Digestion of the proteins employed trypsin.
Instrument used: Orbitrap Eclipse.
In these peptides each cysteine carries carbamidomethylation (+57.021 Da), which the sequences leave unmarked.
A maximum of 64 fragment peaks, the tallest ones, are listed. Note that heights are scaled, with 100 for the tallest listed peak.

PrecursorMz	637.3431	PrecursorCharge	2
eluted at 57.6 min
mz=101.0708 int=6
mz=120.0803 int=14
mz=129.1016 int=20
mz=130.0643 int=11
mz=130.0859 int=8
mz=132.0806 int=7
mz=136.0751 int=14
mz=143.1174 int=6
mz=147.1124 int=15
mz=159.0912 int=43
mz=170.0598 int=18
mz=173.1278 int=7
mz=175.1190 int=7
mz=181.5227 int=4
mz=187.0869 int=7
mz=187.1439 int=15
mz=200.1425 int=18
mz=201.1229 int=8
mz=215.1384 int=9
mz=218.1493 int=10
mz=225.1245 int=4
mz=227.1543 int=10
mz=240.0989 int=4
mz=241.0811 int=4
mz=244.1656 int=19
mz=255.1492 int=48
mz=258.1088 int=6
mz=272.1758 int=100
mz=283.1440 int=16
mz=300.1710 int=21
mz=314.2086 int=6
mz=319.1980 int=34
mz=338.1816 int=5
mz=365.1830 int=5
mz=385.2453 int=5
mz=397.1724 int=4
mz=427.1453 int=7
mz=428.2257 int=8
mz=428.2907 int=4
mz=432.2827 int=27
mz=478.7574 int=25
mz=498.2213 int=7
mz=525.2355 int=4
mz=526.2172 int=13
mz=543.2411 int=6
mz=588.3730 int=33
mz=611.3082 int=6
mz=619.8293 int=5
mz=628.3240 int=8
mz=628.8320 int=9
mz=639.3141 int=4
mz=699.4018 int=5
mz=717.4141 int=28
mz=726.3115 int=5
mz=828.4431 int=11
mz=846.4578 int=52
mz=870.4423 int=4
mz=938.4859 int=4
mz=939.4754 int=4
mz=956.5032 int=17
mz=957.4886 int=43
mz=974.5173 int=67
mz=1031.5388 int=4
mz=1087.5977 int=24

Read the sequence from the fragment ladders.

The precursor has m/z 637.3431 and charge 2+, which gives a neutral mass of 1272.672 Da.

Reading from the C-terminal end, the y series starts at water plus a proton (19.018):
y1 147.1124: +128.0946 = K
y2 218.1493: +71.0369 = A
y3 319.1980: +101.0487 = T
y4 432.2827: +113.0847 = L/I
y ion 588.3730: +156.0903 = a gap that may be R, or G + V (this step gives no order)
y ion 717.4141: +129.0411 = E
y ion 846.4578: +129.0437 = E
y ion 974.5173: +128.0595 = Q
y ion 1087.5977: +113.0804 = L/I
Gap between the last y ion and the whole peptide (MH+): 186.08 = W

b ladder, read from the N-terminal end, beginning with a proton (1.007):
b2 300.1710: +299.1637 = a gap that may be L/I + W (this step gives no order)
b3 428.2257: +128.0547 = Q

So far the sequence reads WLQEE<gap 156.0903>LTAK, with masses in place of the unread parts. Any L could be I.

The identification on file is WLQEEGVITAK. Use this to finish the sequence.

GV accounts for the 156.0903 gap (calc. 156.090).
Whole peptide: calculated 1272.671 Da, measured 1272.672.

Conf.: near certain, 99%
What each peak is:
Imm-Q	101.0708
y1-H2O	129.1016
y1-NH3	130.0859
y1	147.1124
Imm-W	159.0912
int. IT-CO	187.1439
y2-NH3	201.1229
int. IT	215.1384
y2	218.1493
int. QE-H2O	240.0989
int. QE	258.1088
a2	272.1758
b2	300.1710
int. VIT	314.2086
y3	319.1980
int. VITA	385.2453
b3	428.2257
y4	432.2827
y9-H2O²⁺	478.7574
y6	588.3730
p-NH3²⁺	628.8320
y7-H2O	699.4018
y7	717.4141
b6-NH3	726.3115
y8-H2O	828.4431
y8	846.4578
y9-H2O	956.5032
y9-NH3	957.4886
y9	974.5173
y10	1087.5977